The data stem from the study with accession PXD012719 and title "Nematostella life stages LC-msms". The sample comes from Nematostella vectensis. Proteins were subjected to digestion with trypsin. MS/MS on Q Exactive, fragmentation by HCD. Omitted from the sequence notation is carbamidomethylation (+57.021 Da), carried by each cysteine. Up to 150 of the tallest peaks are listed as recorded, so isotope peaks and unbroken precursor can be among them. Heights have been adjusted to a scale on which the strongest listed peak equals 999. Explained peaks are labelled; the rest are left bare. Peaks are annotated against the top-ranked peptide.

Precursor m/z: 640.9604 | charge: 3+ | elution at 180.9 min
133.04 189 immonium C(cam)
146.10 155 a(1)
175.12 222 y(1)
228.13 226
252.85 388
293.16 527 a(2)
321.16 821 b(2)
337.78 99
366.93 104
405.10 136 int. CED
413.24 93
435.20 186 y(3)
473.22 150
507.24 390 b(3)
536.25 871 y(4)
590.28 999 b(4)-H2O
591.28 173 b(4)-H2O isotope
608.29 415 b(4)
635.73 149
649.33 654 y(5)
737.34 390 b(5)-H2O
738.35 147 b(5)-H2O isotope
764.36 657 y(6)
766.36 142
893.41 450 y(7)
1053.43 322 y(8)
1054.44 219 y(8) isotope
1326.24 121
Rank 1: (+26)-FFWTFLCEDLTMER
Probability correct: 0.90
Share of listed intensity explained: 84%; Cleavages seen: 10 of 13; Species: Nematostella vectensis; Measured neutral mass: 1919.859 Da; Stretches of unproven order: F1-F2, F5-L6, M12-E13